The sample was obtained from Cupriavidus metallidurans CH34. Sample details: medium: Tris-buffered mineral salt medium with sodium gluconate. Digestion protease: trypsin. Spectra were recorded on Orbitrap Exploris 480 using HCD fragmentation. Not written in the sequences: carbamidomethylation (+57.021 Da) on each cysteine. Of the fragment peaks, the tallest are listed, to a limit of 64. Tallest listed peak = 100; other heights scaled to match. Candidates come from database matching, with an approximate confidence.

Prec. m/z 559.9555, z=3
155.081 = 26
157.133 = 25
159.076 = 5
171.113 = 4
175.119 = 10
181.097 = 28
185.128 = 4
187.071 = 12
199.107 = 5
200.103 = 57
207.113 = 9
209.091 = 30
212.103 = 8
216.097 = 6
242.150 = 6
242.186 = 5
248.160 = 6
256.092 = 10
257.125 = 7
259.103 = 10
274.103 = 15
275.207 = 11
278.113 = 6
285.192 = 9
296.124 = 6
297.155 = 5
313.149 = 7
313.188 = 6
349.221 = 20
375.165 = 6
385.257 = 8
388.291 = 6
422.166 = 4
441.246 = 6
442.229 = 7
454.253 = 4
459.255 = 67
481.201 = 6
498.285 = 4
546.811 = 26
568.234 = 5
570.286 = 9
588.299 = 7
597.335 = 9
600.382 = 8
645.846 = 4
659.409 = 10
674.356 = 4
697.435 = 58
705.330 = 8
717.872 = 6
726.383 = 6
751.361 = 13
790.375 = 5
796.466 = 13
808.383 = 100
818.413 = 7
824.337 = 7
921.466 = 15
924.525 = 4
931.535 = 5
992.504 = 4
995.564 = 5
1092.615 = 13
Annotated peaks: y2 (275.207); y3 (388.291); y6 (659.409); y7 (796.466); y8 (924.525); y9 (995.564); y9++ (498.285); y10 (1092.615); y10++ (546.811); y11++ (597.335); y14++ (726.383); y8-NH3++ (454.253); y12-NH3++ (645.846); y13-NH3++ (674.356); y14-NH3++ (717.872); b2-H2O (209.091); b3-H2O (296.124); b6-H2O (568.234); a2 (199.107); internal SGN (259.103); internal PAQ (297.155); internal NTP (313.149)
Proposed peptides:
1. EPSGNTPAQHAAEIKK, 99%
PTMs: none
Monoisotopic mass: 1676.8482 Da
Mass error: -2.1 ppm
Matched intensity: 23%
From protein: Extra-cytoplasmic Solute Receptor protein (bug, Q1LR19)
Cleavage: one end was not made by the enzyme
Order not fixed by the main ion series: E1-P2, S3-N5, A11-E13